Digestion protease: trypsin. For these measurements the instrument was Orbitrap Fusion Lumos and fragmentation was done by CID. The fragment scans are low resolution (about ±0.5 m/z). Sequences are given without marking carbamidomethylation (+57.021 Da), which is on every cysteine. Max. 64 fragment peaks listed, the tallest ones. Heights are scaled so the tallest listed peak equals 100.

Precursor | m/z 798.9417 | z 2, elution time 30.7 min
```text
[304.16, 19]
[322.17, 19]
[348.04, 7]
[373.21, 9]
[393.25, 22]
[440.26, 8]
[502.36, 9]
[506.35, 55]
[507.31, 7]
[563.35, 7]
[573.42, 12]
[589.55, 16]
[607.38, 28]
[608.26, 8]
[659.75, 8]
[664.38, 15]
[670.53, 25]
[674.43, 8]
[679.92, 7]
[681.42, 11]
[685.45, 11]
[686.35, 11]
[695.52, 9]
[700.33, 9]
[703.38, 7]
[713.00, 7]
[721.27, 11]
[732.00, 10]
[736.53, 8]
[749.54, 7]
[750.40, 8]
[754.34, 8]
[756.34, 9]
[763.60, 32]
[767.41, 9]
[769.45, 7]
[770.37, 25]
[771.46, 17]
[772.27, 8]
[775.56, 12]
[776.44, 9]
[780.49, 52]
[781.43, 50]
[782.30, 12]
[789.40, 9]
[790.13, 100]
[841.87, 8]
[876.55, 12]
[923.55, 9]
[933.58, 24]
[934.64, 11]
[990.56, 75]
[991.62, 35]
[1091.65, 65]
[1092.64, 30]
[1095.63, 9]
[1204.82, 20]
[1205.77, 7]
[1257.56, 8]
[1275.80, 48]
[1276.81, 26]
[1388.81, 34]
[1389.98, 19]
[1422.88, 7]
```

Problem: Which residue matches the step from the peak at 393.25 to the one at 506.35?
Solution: A difference of 113.10 is observed; it matches leucine or isoleucine (L/I), residue mass 113.08.

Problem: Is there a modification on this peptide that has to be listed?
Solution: None to report.

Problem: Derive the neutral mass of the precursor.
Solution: 1595.869 Da; that is (m/z − 1.00728) times 2.

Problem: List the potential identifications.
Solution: HAIALTGGTTTAEVVR
Match probability: 99%

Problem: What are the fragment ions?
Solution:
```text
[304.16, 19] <b(3)-H2O>
[322.17, 19] <b(3)>
[348.04, 7] <unknown>
[373.21, 9] <y(3)>
[393.25, 22] <b(4)>
[440.26, 8] <unknown>
[502.36, 9] <y(4)>
[506.35, 55] <b(5)>
[507.31, 7] <b(5) M+1>
[563.35, 7] <unknown>
[573.42, 12] <y(5)>
[589.55, 16] <unknown>
[607.38, 28] <b(6)>
[608.26, 8] <b(6) M+1>
[659.75, 8] <unknown>
[664.38, 15] <b(7)>
[670.53, 25] <unknown>
[674.43, 8] <y(6)>
[679.92, 7] <unknown>
[681.42, 11] <unknown>
[685.45, 11] <unknown>
[686.35, 11] <unknown>
[695.52, 9] <unknown>
[700.33, 9] <unknown>
[703.38, 7] <b(8)-H2O>
[713.00, 7] <unknown>
[721.27, 11] <unknown>
[732.00, 10] <unknown>
[736.53, 8] <unknown>
[749.54, 7] <unknown>
[750.40, 8] <unknown>
[754.34, 8] <unknown>
[756.34, 9] <unknown>
[763.60, 32] <unknown>
[767.41, 9] <unknown>
[769.45, 7] <unknown>
[770.37, 25] <unknown>
[771.46, 17] <unknown>
[772.27, 8] <unknown>
[775.56, 12] <y(7)>
[776.44, 9] <unknown>
[780.49, 52] <unknown>
[781.43, 50] <unknown>
[782.30, 12] <unknown>
[789.40, 9] <unknown>
[790.13, 100] <precursor-H2O^2>
[841.87, 8] <unknown>
[876.55, 12] <y(8)>
[923.55, 9] <b(10)>
[933.58, 24] <y(9)>
[934.64, 11] <y(9) M+1>
[990.56, 75] <y(10)>
[991.62, 35] <y(10) M+1>
[1091.65, 65] <y(11)>
[1092.64, 30] <y(11) M+1>
[1095.63, 9] <b(12)>
[1204.82, 20] <y(12)>
[1205.77, 7] <y(12) M+1>
[1257.56, 8] <unknown>
[1275.80, 48] <y(13)>
[1276.81, 26] <y(13) M+1>
[1388.81, 34] <y(14)>
[1389.98, 19] <y(14) M+1>
[1422.88, 7] <b(15)>
```

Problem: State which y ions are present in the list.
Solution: y3, y4, y5, y6, y7, y8, y9, y10, y11, y12, y13 and y14.